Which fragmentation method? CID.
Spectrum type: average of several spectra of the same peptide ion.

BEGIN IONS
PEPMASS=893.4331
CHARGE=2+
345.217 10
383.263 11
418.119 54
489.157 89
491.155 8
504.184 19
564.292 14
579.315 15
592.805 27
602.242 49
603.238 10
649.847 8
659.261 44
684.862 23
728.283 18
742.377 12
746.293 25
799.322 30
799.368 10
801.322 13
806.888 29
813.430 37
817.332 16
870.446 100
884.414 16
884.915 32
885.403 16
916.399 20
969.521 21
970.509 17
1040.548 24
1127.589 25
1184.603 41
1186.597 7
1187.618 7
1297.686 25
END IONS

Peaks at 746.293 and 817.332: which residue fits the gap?
The gap amounts to 71.039; the matching residue is alanine (A) at residue mass 71.037.

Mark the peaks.
345.217 = y(3) | 418.119 = b(3) | 489.157 = b(4) | 564.292 = y(11)(2+) | 579.315 = y(5) | 592.805 = y(12)(2+) | 602.242 = b(5) | 603.238 = b(5) 13C | 659.261 = b(6) | 684.862 = y(14)(2+) | 728.283 = b(7)-18 | 742.377 = y(15)(2+) | 746.293 = b(7) | 799.322 = b(8)-18 | 806.888 = y(16)(2+) | 813.430 = y(7) | 817.332 = b(8) | 870.446 = y(8) | 884.414 = parent-18(2+) | 884.915 = parent-17(2+) | 885.403 = parent-17(2+) 13C | 916.399 = b(9) | 969.521 = y(9) | 970.509 = y(9) 13C | 1040.548 = y(10) | 1127.589 = y(11) | 1184.603 = y(12) | 1297.686 = y(13)

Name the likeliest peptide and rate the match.
(+42.01)-MEDALGSAVGPHFSGLR
Conf.: very high

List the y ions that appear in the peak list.
y3, y5, y7, y8, y9, y10, y11, y12, y13, y14, y15 and y16.

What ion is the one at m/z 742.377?
m/z 742.377 is labelled y(15)(2+), which refers to the last 15 residues (DALGSAVGPHFSGLR), charge 2+.

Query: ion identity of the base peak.
That's y(8) at m/z 870.446, in other words the last 8 residues (GPHFSGLR), charge 1+.

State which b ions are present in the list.
b3, b4, b5, b6, b7, b8 and b9.